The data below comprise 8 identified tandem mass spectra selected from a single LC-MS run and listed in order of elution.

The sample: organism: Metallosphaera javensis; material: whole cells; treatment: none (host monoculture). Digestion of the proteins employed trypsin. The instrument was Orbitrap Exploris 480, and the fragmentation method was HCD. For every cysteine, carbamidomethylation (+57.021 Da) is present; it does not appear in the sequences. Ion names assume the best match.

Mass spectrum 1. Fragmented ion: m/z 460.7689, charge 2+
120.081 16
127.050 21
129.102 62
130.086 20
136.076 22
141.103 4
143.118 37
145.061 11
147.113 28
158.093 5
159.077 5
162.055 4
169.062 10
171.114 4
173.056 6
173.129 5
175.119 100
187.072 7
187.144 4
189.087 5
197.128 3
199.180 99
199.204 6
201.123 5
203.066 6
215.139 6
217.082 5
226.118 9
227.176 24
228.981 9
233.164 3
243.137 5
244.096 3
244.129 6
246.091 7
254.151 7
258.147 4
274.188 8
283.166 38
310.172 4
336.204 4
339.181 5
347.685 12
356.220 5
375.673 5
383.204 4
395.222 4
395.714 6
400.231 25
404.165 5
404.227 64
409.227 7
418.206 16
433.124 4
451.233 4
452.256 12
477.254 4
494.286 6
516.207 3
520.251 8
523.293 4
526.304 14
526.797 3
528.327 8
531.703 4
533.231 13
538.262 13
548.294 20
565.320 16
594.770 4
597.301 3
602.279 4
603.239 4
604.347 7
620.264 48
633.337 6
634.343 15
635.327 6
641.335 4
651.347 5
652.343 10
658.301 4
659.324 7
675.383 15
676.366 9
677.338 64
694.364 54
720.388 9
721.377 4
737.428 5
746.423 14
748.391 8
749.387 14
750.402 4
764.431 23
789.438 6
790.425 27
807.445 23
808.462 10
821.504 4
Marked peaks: y1 175.119, y3 494.286, y4 565.320, y4^2+ 283.166, y5 694.364, y5^2+ 347.685, y6 807.445, y6^2+ 404.227, b2 227.176, b3 356.220, b6 746.423, y1-NH3 158.093, y3-NH3 477.254, y4-NH3 548.294, y5-NH3 677.338, y6-H2O 789.438, y6-NH3 790.425, y6-H2O^2+ 395.222, y6-NH3^2+ 395.714, a2 199.180, p-NH3^2+ 452.256, internal-IE-CO 215.139, internal-IE 243.137, internal-EAYR 520.251, Imm-Y 136.076
Best match: IIEAYRR (prob. 0.95)
Backbone bonds with an ion: 5 of 6 | Residues the ladder does not order: Y5-R6

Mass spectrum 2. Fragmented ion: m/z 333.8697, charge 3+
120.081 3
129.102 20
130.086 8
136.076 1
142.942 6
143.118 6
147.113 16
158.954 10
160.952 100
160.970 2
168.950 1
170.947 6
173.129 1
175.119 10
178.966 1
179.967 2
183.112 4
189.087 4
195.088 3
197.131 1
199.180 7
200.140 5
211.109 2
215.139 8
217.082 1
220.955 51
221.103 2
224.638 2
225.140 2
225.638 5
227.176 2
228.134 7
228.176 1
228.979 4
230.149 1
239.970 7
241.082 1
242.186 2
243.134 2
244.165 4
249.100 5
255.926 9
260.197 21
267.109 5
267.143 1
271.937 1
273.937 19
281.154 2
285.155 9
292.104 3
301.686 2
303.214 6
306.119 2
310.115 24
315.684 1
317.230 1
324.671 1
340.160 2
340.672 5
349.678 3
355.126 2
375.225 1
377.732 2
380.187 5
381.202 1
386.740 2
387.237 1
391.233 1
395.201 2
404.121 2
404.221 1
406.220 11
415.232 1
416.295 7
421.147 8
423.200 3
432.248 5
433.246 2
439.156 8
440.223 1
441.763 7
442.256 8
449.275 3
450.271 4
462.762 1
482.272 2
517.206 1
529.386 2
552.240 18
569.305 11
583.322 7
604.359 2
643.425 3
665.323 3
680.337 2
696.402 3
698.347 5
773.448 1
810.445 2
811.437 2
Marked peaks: y1 175.119, y2 303.214, y3 416.295, y4 529.386, y5 643.425, y6^2+ 386.740, b2 228.134, y6-H2O^2+ 377.732, y7-H2O^2+ 441.763, y7-NH3^2+ 442.256, b2-NH3 211.109, a2 200.140
Best match: VQENIIKR (prob. 0.90)
Backbone bonds with an ion: 6 of 7 | Residues the ladder does not order: V1-Q2

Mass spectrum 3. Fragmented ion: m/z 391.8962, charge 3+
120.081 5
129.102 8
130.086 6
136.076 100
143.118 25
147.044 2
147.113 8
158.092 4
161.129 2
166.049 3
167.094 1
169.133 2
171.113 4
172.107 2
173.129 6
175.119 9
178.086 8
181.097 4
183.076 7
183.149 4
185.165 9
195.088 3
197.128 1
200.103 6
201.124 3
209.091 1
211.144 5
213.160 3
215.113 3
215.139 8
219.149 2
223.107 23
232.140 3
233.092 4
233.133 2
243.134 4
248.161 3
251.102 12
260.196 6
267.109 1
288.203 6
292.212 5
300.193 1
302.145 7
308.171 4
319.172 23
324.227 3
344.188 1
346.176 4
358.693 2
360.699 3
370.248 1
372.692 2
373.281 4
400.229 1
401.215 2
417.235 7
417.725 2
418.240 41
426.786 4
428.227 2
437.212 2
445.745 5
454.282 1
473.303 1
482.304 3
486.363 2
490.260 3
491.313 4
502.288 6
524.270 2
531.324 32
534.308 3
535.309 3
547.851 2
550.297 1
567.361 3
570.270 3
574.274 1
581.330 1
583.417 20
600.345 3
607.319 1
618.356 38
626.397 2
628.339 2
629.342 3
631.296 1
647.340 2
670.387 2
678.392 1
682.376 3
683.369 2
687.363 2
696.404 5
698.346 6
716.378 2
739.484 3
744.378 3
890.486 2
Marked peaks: y1 147.113, y2 260.196, y4 454.282, y5 567.361, y6 696.404, y7^2+ 417.235, y8 890.486, y8^2+ 445.745, y9^2+ 502.288, b2 171.113, b6 607.319, y1-H2O 129.102, y1-NH3 130.086, y6-H2O 678.392, a2 143.118
Best match: AVLGHELGHLK (prob. 0.90)
Backbone bonds with an ion: 8 of 10 | Residues the ladder does not order: A1-V2, G8-H9

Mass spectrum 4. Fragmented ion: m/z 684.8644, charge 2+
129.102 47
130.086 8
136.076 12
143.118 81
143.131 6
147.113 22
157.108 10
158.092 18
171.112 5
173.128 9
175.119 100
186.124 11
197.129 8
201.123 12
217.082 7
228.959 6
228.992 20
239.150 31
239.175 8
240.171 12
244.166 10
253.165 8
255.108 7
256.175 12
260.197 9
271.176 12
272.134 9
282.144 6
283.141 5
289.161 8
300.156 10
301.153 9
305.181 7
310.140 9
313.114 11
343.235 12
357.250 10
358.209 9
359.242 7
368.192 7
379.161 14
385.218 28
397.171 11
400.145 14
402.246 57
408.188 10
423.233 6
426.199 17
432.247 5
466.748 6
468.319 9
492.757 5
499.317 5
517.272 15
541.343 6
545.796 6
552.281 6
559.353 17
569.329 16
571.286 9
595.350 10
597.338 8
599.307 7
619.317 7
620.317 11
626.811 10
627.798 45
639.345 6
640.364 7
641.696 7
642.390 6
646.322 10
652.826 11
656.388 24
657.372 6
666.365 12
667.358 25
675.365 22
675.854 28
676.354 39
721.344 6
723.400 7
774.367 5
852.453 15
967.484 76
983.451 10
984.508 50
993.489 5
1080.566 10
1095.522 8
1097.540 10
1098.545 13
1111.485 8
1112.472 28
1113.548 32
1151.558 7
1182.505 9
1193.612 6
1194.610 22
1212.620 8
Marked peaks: y1 175.119, y2 289.161, y3 402.246, y4 517.272, y5 646.322, y6 774.367, y8 984.508, y8^2+ 492.757, y9 1113.548, b2 256.175, b3 385.218, b5 595.350, b7 852.453, b8 967.484, b9 1080.566, b10 1194.610, y1-H2O 157.108, y1-NH3 158.092, y2-NH3 272.134, y10-NH3^2+ 626.811, b2-NH3 239.150, b3-NH3 368.192, p-H2O^2+ 675.854, p-NH3^2+ 676.354
Best match: VREPLQEDINR (prob. 0.99)
Backbone bonds with an ion: 8 of 10 | Residues the ladder does not order: V1-R2, P4-L5

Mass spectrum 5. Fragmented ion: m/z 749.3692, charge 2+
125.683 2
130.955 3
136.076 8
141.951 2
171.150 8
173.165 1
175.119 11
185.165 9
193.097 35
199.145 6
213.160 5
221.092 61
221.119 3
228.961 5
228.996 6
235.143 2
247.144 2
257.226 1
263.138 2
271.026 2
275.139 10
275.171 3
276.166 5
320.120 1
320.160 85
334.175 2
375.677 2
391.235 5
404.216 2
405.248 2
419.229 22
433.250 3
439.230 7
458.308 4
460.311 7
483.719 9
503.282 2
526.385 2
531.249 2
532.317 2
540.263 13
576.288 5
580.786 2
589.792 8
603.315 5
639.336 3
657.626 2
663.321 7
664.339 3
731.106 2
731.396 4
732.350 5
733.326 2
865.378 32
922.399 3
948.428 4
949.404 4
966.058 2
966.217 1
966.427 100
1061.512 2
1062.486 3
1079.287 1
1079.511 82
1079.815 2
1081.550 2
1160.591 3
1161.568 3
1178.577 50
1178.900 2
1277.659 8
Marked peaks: y1 175.119, y2 276.166, y3 439.230, y4 576.288, y5 663.321, y6^2+ 375.677, y7 865.378, y8 966.427, y8^2+ 483.719, y9 1079.511, y9^2+ 540.263, y10 1178.577, y10^2+ 589.792, y11 1277.659, b2 221.092, b3 320.160, b4 419.229, b5 532.317, y6-NH3 733.326, y8-NH3 949.404, y9-NH3 1062.486, y9-H2O^2+ 531.249, y10-H2O^2+ 580.786, a2 193.097, a4 391.235, internal-VV-CO 171.150, internal-VI-CO 185.165, internal-VV 199.145, internal-VI 213.160, internal-YV-CO 235.143, internal-YV 263.138, Imm-Y 136.076
Best match: GYVVITDSSHYTR (prob. 0.99)
Backbone bonds with an ion: 11 of 12 | Residues the ladder does not order: G1-Y2

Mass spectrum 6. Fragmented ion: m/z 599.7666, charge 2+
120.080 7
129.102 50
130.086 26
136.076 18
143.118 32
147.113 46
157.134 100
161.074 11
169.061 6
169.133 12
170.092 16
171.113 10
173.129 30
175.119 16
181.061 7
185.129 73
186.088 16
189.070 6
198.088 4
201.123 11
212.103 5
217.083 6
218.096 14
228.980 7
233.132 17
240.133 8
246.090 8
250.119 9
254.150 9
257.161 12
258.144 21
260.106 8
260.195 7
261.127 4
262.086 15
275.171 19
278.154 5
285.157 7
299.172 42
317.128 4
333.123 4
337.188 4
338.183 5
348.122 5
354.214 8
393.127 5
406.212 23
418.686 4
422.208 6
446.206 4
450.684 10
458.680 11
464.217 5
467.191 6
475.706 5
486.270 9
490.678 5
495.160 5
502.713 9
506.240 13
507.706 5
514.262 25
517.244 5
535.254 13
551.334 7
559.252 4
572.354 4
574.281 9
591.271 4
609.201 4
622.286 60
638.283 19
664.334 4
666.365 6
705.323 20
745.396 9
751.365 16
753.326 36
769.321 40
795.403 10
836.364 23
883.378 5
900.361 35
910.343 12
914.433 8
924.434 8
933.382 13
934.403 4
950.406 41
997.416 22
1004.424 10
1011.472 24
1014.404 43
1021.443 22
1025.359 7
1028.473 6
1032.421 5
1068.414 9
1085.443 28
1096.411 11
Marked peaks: y1 147.113, y2 275.171, y3 406.212, y4 535.254, y5 622.286, y6 753.326, y7 900.361, y7^2+ 450.684, y8 1014.404, y8^2+ 507.706, y9 1085.443, b2 185.129, b3 299.172, b4 446.206, y1-H2O 129.102, y1-NH3 130.086, y2-H2O 257.161, y2-NH3 258.144, y4-H2O 517.244, y7-CH4SO 836.364, y7-CH4SO^2+ 418.686, y8-CH4SO 950.406, y8-CH4SO^2+ 475.706, y9-CH4SO 1021.443, y9-NH3 1068.414, a2 157.134, internal-ANM[Oxidation] 333.123, internal-MSE 348.122, internal-NM[Oxidation]M 393.127, internal-M[Oxidation]MSE 495.160
Best match: LANM[Oxidation]MSEMQK (prob. 0.85); LANMM[Oxidation]SEMQK (prob. 0.10)
Backbone bonds with an ion: 9 of 9 | Residues the ladder does not order: none
Likely also present: GINYSTVGEMK, charge 2, m/z 599.79; its peaks: b2 171.113, y2 278.154, b3 285.157, y4 464.217, y6 664.334, y7 751.365, y8 914.433, y9 1028.473

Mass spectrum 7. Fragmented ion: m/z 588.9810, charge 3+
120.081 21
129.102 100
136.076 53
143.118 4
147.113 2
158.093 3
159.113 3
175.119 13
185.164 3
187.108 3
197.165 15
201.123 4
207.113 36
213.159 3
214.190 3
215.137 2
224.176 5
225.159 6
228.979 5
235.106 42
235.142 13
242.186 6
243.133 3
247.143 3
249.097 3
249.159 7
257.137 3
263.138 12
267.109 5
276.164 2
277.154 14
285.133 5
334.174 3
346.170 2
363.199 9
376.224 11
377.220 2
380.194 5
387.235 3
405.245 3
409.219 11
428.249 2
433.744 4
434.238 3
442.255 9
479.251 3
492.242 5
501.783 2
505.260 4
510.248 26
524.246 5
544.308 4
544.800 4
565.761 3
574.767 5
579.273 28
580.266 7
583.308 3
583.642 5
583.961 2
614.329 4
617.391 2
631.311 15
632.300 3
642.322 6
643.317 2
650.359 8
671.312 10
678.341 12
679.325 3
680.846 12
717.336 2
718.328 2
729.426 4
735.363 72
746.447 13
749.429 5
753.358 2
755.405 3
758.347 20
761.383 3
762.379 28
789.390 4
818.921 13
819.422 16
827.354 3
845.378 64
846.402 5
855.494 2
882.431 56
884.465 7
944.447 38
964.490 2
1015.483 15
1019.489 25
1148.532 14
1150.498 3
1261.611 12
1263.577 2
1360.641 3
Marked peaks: y1 175.119, y2 276.164, y3 363.199, y4 492.242, y5 579.273, y6 678.341, y7 735.363, y8 882.431, y9 1019.489, y9^2+ 510.248, y10 1148.532, y10^2+ 574.767, y11 1261.611, y11^2+ 631.311, y12^2+ 680.846, y13^2+ 762.379, y14^2+ 818.921, b2 242.186, b3 405.245, b6 746.447, b7^2+ 442.255, y1-NH3 158.093, y3-NH3 346.170, y10-H2O^2+ 565.761, b2-H2O 224.176, b2-NH3 225.159, b3-H2O 387.235, b7-NH3^2+ 433.744, a2 214.190, p-NH3^3+ 583.308, internal-VS-CO 159.113, internal-VL-CO 185.164, internal-VS 187.108, internal-VL 213.159, internal-LE-CO 215.137, internal-YV-CO 235.142, internal-LE 243.133, internal-EH-H2O 249.097, internal-LY-CO 249.159, internal-HF-CO 257.137, internal-YV 263.138, internal-EH 267.109, internal-LY 277.154, internal-HF 285.133, internal-LYV 376.224, internal-LEH 380.194, Imm-F 120.081, Imm-Y 136.076, p-NH3^3+ iso1 583.642, y14^2+ iso1 819.422
Best match: KLYVLEHFGVSESTR (prob. 0.99)
Backbone bonds with an ion: 14 of 14 | Residues the ladder does not order: none
Likely also present: YAVSSFDYAR, charge 2, m/z 589.78; its peaks: b2 235.106, b3 334.174, y3 409.219, y4 524.246, y5 671.312, y6 758.347, y7 845.378, y8 944.447, y9 1015.483

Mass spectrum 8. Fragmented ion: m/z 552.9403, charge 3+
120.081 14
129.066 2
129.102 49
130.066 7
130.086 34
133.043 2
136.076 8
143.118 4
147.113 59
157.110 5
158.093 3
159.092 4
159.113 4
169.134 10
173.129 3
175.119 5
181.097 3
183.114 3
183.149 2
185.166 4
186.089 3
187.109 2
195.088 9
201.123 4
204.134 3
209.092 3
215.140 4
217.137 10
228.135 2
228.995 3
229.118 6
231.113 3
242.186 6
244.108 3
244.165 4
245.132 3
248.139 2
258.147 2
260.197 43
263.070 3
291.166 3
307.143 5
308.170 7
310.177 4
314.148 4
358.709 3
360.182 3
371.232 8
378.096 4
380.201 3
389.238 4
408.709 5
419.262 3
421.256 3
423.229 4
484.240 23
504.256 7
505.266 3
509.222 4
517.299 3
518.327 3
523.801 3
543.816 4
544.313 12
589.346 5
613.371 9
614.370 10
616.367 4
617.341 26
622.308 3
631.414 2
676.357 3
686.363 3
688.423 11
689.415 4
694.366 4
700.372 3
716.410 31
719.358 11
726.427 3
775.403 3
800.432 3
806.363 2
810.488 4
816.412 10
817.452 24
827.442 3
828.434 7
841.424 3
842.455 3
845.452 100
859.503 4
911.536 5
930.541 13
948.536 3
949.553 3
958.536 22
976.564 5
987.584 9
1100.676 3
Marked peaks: y1 147.113, y2 307.143, y4 509.222, y5 622.308, y6 719.358, y6^2+ 360.182, y7 816.412, y7^2+ 408.709, b3 308.170, b4 421.256, b6 694.366, y1-H2O 129.102, y1-NH3 130.086, b6-H2O 676.357, a2 143.118, Imm-C(cam) 133.043, Imm-W 159.092
Best match: IGHIWSM[Oxidation]PPLMACK (prob. 0.99)
Backbone bonds with an ion: 9 of 13 | Residues the ladder does not order: I1-H3, W5-S6, M11-A12